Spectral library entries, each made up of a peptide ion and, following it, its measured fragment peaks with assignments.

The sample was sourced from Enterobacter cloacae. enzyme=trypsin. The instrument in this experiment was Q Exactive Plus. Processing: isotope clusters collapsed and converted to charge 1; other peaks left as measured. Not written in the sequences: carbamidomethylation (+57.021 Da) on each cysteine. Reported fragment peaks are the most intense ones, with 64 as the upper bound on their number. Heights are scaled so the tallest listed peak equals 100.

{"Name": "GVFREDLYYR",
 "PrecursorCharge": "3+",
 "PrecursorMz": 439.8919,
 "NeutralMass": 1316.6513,
 "productMz": [102.056,110.072,112.088,120.081,127.087,129.103,130.087,136.076,142.123,143.118,144.081,147.113,152.108,157.097,157.134,158.093,159.092,159.114,169.098,173.129,175.119,176.107,187.145,197.129,201.123,207.113,215.140,218.152,221.129,223.154,229.119,231.113,244.166,249.123,251.151,255.662,288.204,303.177,319.173,321.157,326.203,338.184,365.654,380.209,398.220,418.203,432.256,501.247,507.755,510.313,511.305,530.338,548.245,561.297,614.335,629.401,649.333,665.272,692.275,704.339,766.319,810.439,858.389,1161.572],
 "intensity": [3.8,27.5,4.3,76.4,5.3,70.4,5.7,44.0,5.4,3.5,3.8,4.8,3.1,4.9,4.4,6.0,3.5,3.3,4.3,14.1,36.2,7.2,14.2,4.4,19.0,3.5,6.3,3.2,7.4,4.2,3.4,3.1,6.9,12.0,7.3,3.1,5.9,11.6,3.3,4.9,3.3,14.9,7.7,7.1,7.7,5.7,3.9,7.8,3.1,8.3,11.5,3.1,8.8,4.6,5.1,4.8,10.6,32.3,14.0,8.9,24.2,4.7,3.6,100.0],
 "ion": ["imm E","","imm R-NH3","imm F","","a2","","imm Y","","","","","","b2","","y1-NH3","","","","","y1","","","","int(DL-CO)","","","","","","int(DL)","","","","","","","","","y2-NH3","","y2","","","","","","y3","y7(2+)","","","","int(FRED)","","y4","","","","","b6","","","","y8"]}
Match confidence: high, 99%

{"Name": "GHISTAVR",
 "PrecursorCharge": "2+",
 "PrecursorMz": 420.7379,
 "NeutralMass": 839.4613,
 "productMz": [70.066,70.619,71.086,72.082,74.061,84.082,85.102,86.097,87.056,106.032,110.072,112.087,120.081,122.072,129.103,130.087,147.113,149.024,150.067,158.093,166.062,167.093,175.119,178.062,195.088,199.181,204.135,223.156,229.142,249.124,251.151,252.109,257.161,280.178,282.147,290.161,308.172,328.197,345.224,354.687,359.192,401.287,416.216,446.273,457.277,489.285,500.258,515.291,516.281,533.306,537.267,564.254,616.292,628.378,646.389,783.448,805.433,840.475],
 "intensity": [3.0,2.0,5.7,5.9,1.3,4.5,4.0,6.9,1.2,1.1,9.0,1.3,8.3,4.3,4.2,2.0,2.9,5.2,5.2,2.3,1.8,23.3,13.6,22.5,100.0,3.5,1.9,3.5,1.0,2.2,2.3,1.5,2.8,1.6,1.0,2.1,10.5,1.6,1.1,1.5,1.1,1.7,1.1,4.7,1.8,1.3,2.3,1.7,1.2,58.3,1.7,1.6,3.0,3.1,64.5,8.2,17.1,11.2],
 "ion": ["","","","imm V","imm T","","","imm L/I","","","imm H","imm R-NH3","","","","","","","","y1-NH3","","a2","y1","","b2","","","int(HI-CO)","","","int(HI)","","y2-NH3","a3","","b3-H2O","b3","y3-NH3","y3","","int(STAV)","","","y4","","","","y5-H2O","y5-NH3","y5","","","","y6-H2O","y6","y7","","precursor"]}
Match confidence: high, 99%

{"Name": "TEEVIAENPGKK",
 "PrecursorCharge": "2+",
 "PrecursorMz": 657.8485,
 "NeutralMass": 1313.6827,
 "productMz": [110.072,120.081,127.086,129.103,136.076,147.113,157.109,175.120,178.888,183.814,185.091,186.126,201.125,203.103,207.113,229.120,231.098,241.361,270.625,276.168,283.177,283.582,360.141,429.287,441.196,453.233,459.211,504.241,518.658,520.245,527.155,536.177,543.324,562.696,568.692,574.700,575.193,583.698,589.698,601.699,616.319,629.352,636.801,649.317,672.366,743.408,856.491,865.504,955.560,956.551,1039.473,1084.590,1086.615,1160.379,1196.406,1214.409,1226.418,1338.445],
 "intensity": [6.6,36.0,3.7,12.4,4.1,7.2,5.6,16.6,3.5,3.7,5.0,4.5,3.8,42.5,3.6,8.3,74.5,6.2,3.2,41.8,8.9,3.3,96.6,29.6,3.8,3.6,35.2,3.8,3.5,8.6,3.8,4.5,16.2,3.8,10.1,12.9,10.8,10.5,15.3,4.2,14.7,69.8,4.3,9.6,13.4,99.6,100.0,4.1,26.0,10.4,27.2,28.9,6.1,26.1,22.1,11.4,9.3,4.3],
 "ion": ["","","","y1-H2O","","y1","","","","","","int(GK)","int(EV-CO)","a2","","int(EV)","b2","","","","int(PGK)","","b3","y4","b4-H2O","","b4","","","","","","y5","","","","","","","","","","","","y6","y7","y8","","y9","","","","","","","","",""]}
Match confidence: high, 99%

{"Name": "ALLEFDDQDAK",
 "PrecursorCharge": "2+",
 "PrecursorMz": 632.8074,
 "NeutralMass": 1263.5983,
 "productMz": [101.072,102.055,110.072,120.081,127.087,129.103,130.087,133.043,136.076,147.113,157.099,157.134,173.129,175.119,183.114,185.129,187.144,197.129,199.181,201.124,205.101,215.140,218.151,227.176,233.129,243.134,244.093,246.127,247.108,253.190,274.123,288.204,298.213,314.170,333.177,359.121,427.255,443.227,444.211,461.236,576.263,592.810,621.218,650.317,662.366,691.289,736.403,761.422,770.452,793.427,828.370,837.459,838.358,880.468,949.392,950.383,967.401,993.534,1080.484,1428.676,1543.696,1653.741,1671.762,1784.846],
 "intensity": [7.4,6.3,12.4,14.7,5.6,15.4,4.3,4.4,14.8,9.5,4.5,89.0,5.7,14.8,2.9,83.9,5.8,3.6,20.1,4.7,3.0,32.3,12.8,7.4,8.3,31.5,3.5,15.9,3.7,5.0,9.6,5.3,18.2,5.2,13.0,3.8,3.3,3.5,7.0,14.4,23.9,4.5,5.4,3.5,3.0,31.6,2.9,3.3,9.5,3.4,4.2,6.2,100.0,9.7,12.7,4.7,75.9,3.9,59.1,5.9,9.7,9.6,17.9,11.4],
 "ion": ["imm Q","imm E","","imm F","","y1-H2O","y1-NH3","","","y1","","a2","","","","b2","","","int(LL-CO)","y2-NH3","","int(LE-CO)","y2","int(LL)","","int(LE)","int(DQ)","","","","","","b3","","y3","int(DDQ)","b4","y4-H2O","y4-NH3","y4","y5","","","","","y6","","","","","","","y7","","y8-H2O","y8-NH3","y8","","y9","","","","",""]}
Match confidence: high, 99%

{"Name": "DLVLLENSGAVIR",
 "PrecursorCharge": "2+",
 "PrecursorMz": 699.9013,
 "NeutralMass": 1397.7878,
 "productMz": [101.072,102.056,104.054,110.072,120.081,127.087,129.103,136.076,143.118,147.113,157.134,159.092,169.098,169.134,175.120,183.113,185.129,185.165,187.145,199.181,201.124,213.160,215.140,217.138,227.176,228.135,229.119,243.135,245.133,272.173,283.166,288.204,328.188,342.204,387.273,441.273,515.334,562.243,602.367,603.356,675.332,716.410,773.396,785.397,786.399,799.414,801.365,815.504,819.380,827.441,828.433,845.451,886.547,914.460,941.517,942.504,958.535,1046.511,1054.605,1071.620,1168.674,1170.691,1399.734,1871.869],
 "intensity": [4.5,5.0,3.5,9.7,15.2,5.5,9.9,12.3,4.5,4.4,9.3,4.7,3.9,6.3,22.1,3.2,5.4,10.9,3.5,10.0,45.6,11.6,4.8,4.1,7.1,3.6,92.0,5.8,3.3,4.1,6.9,10.8,88.7,7.6,4.8,23.4,14.0,3.8,11.6,8.3,5.5,53.2,2.9,3.0,7.0,3.4,4.3,5.6,5.1,4.8,11.8,100.0,4.8,3.1,6.5,3.4,100.0,5.3,8.4,83.7,3.4,10.0,9.2,3.1],
 "ion": ["","imm E","","","","","","","","","","","","","y1","","","int(LV-CO)","","int(LL-CO)","a2","int(LV)","int(LE-CO)","","int(LL)","int(GAV)","b2","int(LE)","","","","y2","b3","","y3","b4","y5","","y6","","","y7","","","","","","","","y8-H2O","y8-NH3","y8","","","y9-NH3","","y9","","","y10","","y11","",""]}
Match confidence: high, 99%

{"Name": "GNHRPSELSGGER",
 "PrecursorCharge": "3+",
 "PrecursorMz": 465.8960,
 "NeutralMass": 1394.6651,
 "productMz": [102.056,110.072,127.051,129.103,142.123,173.129,175.120,183.113,187.145,202.083,215.140,230.078,304.162,329.147,337.696,360.200,361.186,362.026,388.700,418.206,432.087,432.259,446.228,448.208,502.262,505.238,559.336,560.322,561.301,585.313,586.303,602.339,603.326,614.241,618.323,675.344,701.312,702.383,718.351,720.326,733.335,750.369,761.334,776.390,778.360,801.451,802.361,819.397,825.447,871.463,889.479,913.447,930.543,931.447,990.486,1080.063,1087.554,1188.554,1224.610,1287.618,1304.601,1338.652,1360.647,1378.650],
 "intensity": [11.0,16.7,14.8,53.1,12.2,10.8,58.2,22.3,41.6,14.2,24.7,41.0,20.5,20.8,10.9,16.0,8.9,32.1,31.3,48.9,20.8,15.5,11.2,10.2,9.5,100.0,21.5,13.9,29.7,17.1,14.1,33.7,27.6,28.2,19.7,37.6,33.1,54.9,40.2,16.2,13.4,11.7,23.9,34.8,51.4,13.8,44.6,45.0,14.8,13.8,42.7,11.5,10.8,14.5,12.1,16.8,43.3,14.5,89.9,37.3,12.3,9.9,20.7,36.2],
 "ion": ["imm E","imm H","","","","","y1","","","int(SGG)","","","y2","","","","y3","","","y4","","","b8(2+)","b4-NH3","","y5","","","","","","","","","y6","","","","","","","a7","b7-NH3","","b7","","","","","","","y9-H2O","","y9","","","y10","","y11","","","y12","",""]}
Match confidence: high, 99%